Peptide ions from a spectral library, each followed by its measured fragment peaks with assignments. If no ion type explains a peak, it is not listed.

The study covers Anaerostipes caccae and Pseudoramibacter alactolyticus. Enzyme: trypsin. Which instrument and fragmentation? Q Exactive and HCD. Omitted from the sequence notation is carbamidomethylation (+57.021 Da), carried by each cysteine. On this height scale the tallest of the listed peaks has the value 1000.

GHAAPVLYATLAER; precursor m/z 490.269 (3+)
102.056  12 imm E
110.071  53 imm H
112.087  21 imm R-NH3
136.076  1000 imm Y
145.097  12 internal AT-CO
158.092  31 y1-NH3+
167.092  27 a2+
169.133  46 internal PV-CO
173.092  40 internal AT
175.119  189 y1+
185.128  10 internal LA
187.144  68 internal TL-CO
195.088  119 b2+
197.129  38 internal PV
201.087  27 internal AE
207.112  59 internal YA-CO
209.103  17 internal HA
215.138  30 internal TL
217.610  28 b5++
235.106  48 internal YA
240.133  11 internal AAP
248.115  13 b3-H2O+
249.159  35 internal LY-CO
266.125  195 b3+
268.165  26 internal APV
277.154  20 internal LY
280.140  15 internal HAA
286.176  11 internal ATL
287.134  39 y2-NH3+
304.161  38 y2+
309.167  26 a4+
310.212  15 internal PVL
318.145  21 internal YAT-H2O
321.682  21 y6-H2O++
323.687  18 b7++
336.156  19 internal YAT
337.161  308 b4+
339.202  18 internal AAPV
357.214  11 internal ATLA
358.172  46 y3-NH3+
375.198  248 y3+
403.218  19 y7-H2O++
405.221  32 b8++
434.213  88 b5+
471.256  16 y4-NH3+
488.282  203 y4+
505.288  60 a6+
515.273  28 b6-H2O+
533.283  371 b6+
571.317  15 y5-H2O+
572.307  15 y5-NH3+
589.330  443 y5+
618.372  84 a7+
628.354  33 b7-H2O+
642.356  96 y6-H2O+
646.367  402 b7+
660.367  396 y6+
805.419  88 y7-H2O+
809.431  56 b8+
823.430  255 y7+
918.495  20 y8-H2O+
936.516  32 y8+
963.499  12 b10-H2O+
Assignment confidence: 0.99

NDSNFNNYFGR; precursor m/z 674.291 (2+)
112.088  213 imm R-NH3
120.081  598 imm F
136.076  603 imm Y
158.092  155 y1-NH3+
175.119  664 y1+
202.083  532 a2+
212.066  179 b2-H2O+
213.051  236 b2-NH3+
230.077  1000 b2+
232.140  635 y2+
262.120  119 internal NF
299.099  314 b3-H2O+
317.110  144 b3+
379.210  459 y3+
542.275  438 y4+
656.313  576 y5+
753.328  124 y6-NH3+
770.358  924 y6+
917.423  867 y7+
1031.465  678 y8+
1101.467  132 y9-NH3+
1118.502  717 y9+
Assignment confidence: 0.99

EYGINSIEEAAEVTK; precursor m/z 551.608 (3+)
129.102  649 y1-H2O+
130.086  188 y1-NH3+
136.076  554 imm Y
147.112  382 y1+
248.159  429 y2+
254.115  86 internal EAA-H2O
265.119  286 a2+
272.125  129 internal EAA
275.104  260 b2-H2O+
285.156  81 internal GIN
293.114  117 b2+
312.120  131 internal EEA-H2O
330.130  99 internal EEA
347.229  371 y3+
350.134  228 b3+
372.190  122 internal GINS
401.164  181 internal EEAA
445.208  169 b4-H2O+
463.221  155 b4+
476.269  398 y4+
547.312  488 y5+
618.345  661 y6+
646.285  240 b6-H2O+
664.299  110 b6+
729.387  122 y7-H2O+
747.388  614 y7+
858.423  232 y8-H2O+
876.429  1000 y8+
989.511  119 y9+
Assignment confidence: 0.99

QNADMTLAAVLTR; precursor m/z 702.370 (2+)
101.071  342 a1+
104.053  98 imm M
112.087  56 imm R-NH3
143.117  70 internal AV-CO
158.092  54 y1-NH3+
159.076  54 internal AD-CO
171.112  74 internal AV
175.119  388 y1+
186.087  80 internal NA
187.071  78 internal AD
187.144  147 internal TL-CO
215.115  46 a2+
215.138  107 internal TL
225.098  234 b2-H2O+
226.082  423 b2-NH3+
233.094  55 internal MT
242.148  68 internal AAV
243.109  329 b2+
259.139  63 y2-NH3+
276.165  138 y2+
296.134  121 b3-H2O+
297.118  332 b3-NH3+
314.145  148 b3+
348.121  53 internal DMT
372.226  80 y3-NH3+
389.251  265 y3+
411.162  335 b4-H2O+
412.146  786 b4-NH3+
488.321  242 y4+
542.203  63 b5-H2O+
543.183  88 b5-NH3+
559.354  440 y5+
630.392  1000 y6+
644.231  100 b6-NH3+
693.366  603 p-H2O++
743.476  812 y7+
844.523  993 y8+
845.373  54 b8+
898.405  52 b9-H2O+
975.563  646 y9+
1090.588  705 y10+
1161.630  610 y11+
Assignment confidence: 0.99

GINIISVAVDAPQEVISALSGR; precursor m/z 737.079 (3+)
171.112  193 b2+
187.107  100 internal SV
200.139  101 internal IN-CO
226.118  257 internal PQ
228.134  162 internal IN
232.141  89 y2+
258.144  185 internal SVA
285.155  644 b3+
286.138  102 internal AVD
319.172  342 y3+
355.162  347 internal PQE
370.244  207 a4+
398.239  506 b4+
432.256  158 y4+
454.232  225 internal PQEV
503.296  306 y5+
511.324  191 b5+
578.822  198 y11++
590.324  1000 y6+
703.414  712 y7+
802.474  400 y8+
931.520  433 y9+
1059.586  230 y10+
1156.631  864 y11+
1227.670  167 y12+
1342.706  420 y13+
Assignment confidence: 0.99